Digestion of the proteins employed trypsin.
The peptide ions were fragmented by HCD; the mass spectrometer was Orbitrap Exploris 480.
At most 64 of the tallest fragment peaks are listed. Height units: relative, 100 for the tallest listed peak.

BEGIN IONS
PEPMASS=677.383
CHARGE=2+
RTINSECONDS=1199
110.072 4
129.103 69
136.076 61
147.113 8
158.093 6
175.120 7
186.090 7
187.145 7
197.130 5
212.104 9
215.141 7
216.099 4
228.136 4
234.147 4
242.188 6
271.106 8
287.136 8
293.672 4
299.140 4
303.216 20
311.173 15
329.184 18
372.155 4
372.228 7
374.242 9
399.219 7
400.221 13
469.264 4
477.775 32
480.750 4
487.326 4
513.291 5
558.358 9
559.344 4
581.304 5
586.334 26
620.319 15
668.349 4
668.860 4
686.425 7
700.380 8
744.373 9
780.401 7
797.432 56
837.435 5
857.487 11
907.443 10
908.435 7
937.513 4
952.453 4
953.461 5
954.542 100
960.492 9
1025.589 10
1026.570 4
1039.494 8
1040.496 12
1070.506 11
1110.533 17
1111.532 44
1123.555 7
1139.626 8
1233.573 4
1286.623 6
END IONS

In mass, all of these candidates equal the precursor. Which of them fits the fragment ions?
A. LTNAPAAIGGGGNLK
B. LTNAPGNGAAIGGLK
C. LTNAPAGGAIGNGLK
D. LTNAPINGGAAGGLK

B (LTNAPGNGAAIGGLK).

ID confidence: 99%
Fragment matches: 147.113 -> y1 | 374.242 -> y4 | 487.326 -> y5 | 558.358 -> y6 | 686.425 -> y8 | 857.487 -> y10 | 954.542 -> y11 | 477.775 -> y11^2+ | 1025.589 -> y12 | 513.291 -> y12^2+ | 1139.626 -> y13 | 215.141 -> b2 | 329.184 -> b3 | 400.221 -> b4 | 129.103 -> y1-H2O | 242.188 -> y2-H2O | 937.513 -> y11-NH3 | 469.264 -> y11-NH3^2+ | 197.130 -> b2-H2O | 311.173 -> b3-H2O | 187.145 -> a2 | 372.228 -> a4 | 668.860 -> precursor-NH3^2+ | 228.136 -> int(IGG) | 287.136 -> int(TNA)
Likely also present: MKDAQGIYYYPNPADKR [z=3] - 175.120 -> y1 | 303.216 -> y2 | 586.334 -> y5 | 700.380 -> y6 | 744.373 -> b7 | 797.432 -> y7 | 907.443 -> b8 | 960.492 -> y8 | 1070.506 -> b9 | 1123.555 -> y9 | 1233.573 -> b10 | 1286.623 -> y10